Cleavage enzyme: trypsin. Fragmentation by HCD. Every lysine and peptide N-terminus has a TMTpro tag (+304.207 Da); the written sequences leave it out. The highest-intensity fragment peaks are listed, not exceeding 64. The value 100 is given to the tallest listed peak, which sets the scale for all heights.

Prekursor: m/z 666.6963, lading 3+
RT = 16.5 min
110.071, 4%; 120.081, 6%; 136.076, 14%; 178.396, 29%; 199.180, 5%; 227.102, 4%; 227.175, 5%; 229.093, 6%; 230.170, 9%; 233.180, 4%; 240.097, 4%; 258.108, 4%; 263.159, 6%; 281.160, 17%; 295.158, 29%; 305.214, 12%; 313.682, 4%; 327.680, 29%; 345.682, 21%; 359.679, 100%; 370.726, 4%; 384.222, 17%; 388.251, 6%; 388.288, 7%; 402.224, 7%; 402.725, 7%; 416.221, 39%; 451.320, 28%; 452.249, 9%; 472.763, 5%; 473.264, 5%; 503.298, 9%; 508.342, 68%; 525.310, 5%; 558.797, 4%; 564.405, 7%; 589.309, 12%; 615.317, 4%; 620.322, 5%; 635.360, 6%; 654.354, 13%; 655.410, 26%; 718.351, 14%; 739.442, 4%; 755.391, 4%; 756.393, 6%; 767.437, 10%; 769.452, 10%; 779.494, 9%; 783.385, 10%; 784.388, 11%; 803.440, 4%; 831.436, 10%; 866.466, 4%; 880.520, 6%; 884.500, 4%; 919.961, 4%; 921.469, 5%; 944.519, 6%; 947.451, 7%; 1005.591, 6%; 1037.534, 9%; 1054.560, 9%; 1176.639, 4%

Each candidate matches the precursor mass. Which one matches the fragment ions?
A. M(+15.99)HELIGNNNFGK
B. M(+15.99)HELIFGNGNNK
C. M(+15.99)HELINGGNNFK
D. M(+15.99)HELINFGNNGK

Answer: A
Matching the b and y ions to the spectrum gives 15 for A, 11 for B, 11 for C and 12 for D.

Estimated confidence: firm, 99%
Explained peaks:
451.320  y1
508.342  y2
655.410  y3
769.452  y4
1054.560  y7
452.249  b1
589.309  b2
295.158  b2(2+)
718.351  b3
359.679  b3(2+)
831.436  b4
416.221  b4(2+)
944.519  b5
472.763  b5(2+)
615.317  b8(2+)
866.466  y5-NH3
1037.534  y7-NH3
525.310  b2-CH4SO
654.354  b3-CH4SO
767.437  b4-CH4SO
880.520  b5-CH4SO
803.440  a4
199.180  int. LI-CO
227.175  int. LI
229.093  int. NN
110.071  imm. H
120.081  imm. F
305.214  tag ion
473.264  b5(2+) 13C